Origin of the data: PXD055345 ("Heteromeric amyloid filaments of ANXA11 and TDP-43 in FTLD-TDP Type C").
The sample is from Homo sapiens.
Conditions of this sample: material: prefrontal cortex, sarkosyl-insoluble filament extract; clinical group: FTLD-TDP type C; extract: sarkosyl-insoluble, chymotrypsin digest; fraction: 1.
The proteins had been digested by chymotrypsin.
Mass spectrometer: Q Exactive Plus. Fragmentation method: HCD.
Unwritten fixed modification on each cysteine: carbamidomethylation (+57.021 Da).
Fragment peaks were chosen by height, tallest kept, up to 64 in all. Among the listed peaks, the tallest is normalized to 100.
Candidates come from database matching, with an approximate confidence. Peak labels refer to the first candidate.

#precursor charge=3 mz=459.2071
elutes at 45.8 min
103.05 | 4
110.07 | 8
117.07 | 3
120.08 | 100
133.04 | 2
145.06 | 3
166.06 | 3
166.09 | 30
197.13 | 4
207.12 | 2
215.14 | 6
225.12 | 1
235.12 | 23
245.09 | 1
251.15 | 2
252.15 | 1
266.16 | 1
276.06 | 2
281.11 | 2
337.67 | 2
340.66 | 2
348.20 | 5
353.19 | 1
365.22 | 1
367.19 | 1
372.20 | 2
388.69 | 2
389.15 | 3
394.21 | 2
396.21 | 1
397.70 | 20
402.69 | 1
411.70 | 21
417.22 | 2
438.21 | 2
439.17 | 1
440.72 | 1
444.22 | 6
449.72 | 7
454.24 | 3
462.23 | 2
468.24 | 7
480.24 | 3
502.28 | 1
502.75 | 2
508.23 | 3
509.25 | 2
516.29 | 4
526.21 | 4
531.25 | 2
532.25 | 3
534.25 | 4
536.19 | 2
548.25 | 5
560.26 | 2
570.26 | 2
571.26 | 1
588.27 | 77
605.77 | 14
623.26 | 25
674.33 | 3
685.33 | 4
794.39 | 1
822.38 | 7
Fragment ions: 120.08 imm F | 588.27 b6 | 166.09 y1 | 623.26 int(PHLCD) | 235.12 int(PH) | 411.70 b8++ | 605.77 b11++ | 110.07 imm H | 468.24 b9++ | 822.38 b8 | 444.22 int(ARTD) | 348.20 int(PHL) | 548.25 b10++ | 685.33 b7 | 526.21 int(HLCD) | 145.06 b2 | 508.23 int(PHLC) | 117.07 a2 | 389.15 int(LCD) | 207.12 int(PH-CO) | 281.11 y2 | 276.06 int(CD) | 133.04 imm C(cam) | 570.26 b6-H2O | 372.20 b4 | 251.15 int(HL) | 794.39 a8 | 402.69 b8-H2O++
Suggested sequence: GSARTDPHLCDF
ID confidence: almost certain
Lower-ranked matches: n/a
Modified residues: only the fixed ones; Formula: C57H86N18O20S; Share of listed intensity explained: 78%; Cleavages seen: 8 of 11; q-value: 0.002; Order taken from the database: G1-S2, A3-R4, T5-D6